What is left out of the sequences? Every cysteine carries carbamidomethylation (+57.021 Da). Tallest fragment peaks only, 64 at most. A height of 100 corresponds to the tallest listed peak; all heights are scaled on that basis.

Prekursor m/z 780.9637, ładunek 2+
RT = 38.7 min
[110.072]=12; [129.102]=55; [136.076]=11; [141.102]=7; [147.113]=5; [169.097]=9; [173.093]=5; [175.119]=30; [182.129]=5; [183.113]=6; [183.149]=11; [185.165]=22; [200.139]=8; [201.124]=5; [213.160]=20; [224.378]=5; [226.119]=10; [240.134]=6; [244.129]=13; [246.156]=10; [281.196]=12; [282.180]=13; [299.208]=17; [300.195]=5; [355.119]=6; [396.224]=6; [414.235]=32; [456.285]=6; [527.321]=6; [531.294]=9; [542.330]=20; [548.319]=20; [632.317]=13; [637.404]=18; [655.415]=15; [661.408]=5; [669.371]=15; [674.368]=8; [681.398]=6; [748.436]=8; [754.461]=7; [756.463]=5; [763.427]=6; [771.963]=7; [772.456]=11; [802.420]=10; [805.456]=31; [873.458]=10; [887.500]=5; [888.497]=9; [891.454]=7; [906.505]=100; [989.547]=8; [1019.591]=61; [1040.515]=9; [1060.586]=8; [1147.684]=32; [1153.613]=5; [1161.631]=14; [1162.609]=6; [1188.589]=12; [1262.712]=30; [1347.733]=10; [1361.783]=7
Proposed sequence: KAVDKITGSLPLYR - 99%
Chemical formula: C71H121N19O20; Calculated monoisotopic mass: 1559.9035 Da; Matched intensity: 60%; Cleavages seen: 10 of 13; Neutral mass: 1559.913 Da
Identified fragments: immonium Y 136.076, y1 175.119, b2-H2O 182.129, b2-NH3 183.113, b2 200.139, int SL 201.124, int DK 244.129, b3-H2O 281.196, b3-NH3 282.180, b3 299.208, b4-H2O 396.224, b4 414.235, int VDKI 456.285, y4-NH3 531.294, b5 542.330, y4 548.319, b6-H2O 637.404, b6 655.415, y5 661.408, y12++ 681.398, y6 748.436, b7 756.463, y7 805.456, y8-H2O 888.497, y8 906.505, y9 1019.591, y10 1147.684, y11 1262.712, y12 1361.783
Likely co-fragmented peptide: QEDPSMAGLPVCTR (2+, m/z 780.86): y5 632.317, y7 802.420, y8 873.458, y11 1188.589

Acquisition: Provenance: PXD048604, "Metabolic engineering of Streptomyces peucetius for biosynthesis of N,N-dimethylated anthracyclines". The sample was taken from Streptomyces peucetius subsp. caesius. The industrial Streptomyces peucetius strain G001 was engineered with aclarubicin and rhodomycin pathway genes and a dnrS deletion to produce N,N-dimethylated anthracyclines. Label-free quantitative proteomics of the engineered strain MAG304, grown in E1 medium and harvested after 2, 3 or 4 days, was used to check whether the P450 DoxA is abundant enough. Proteins were cut into peptides with trypsin. Acquisition: HCD on Q Exactive HF.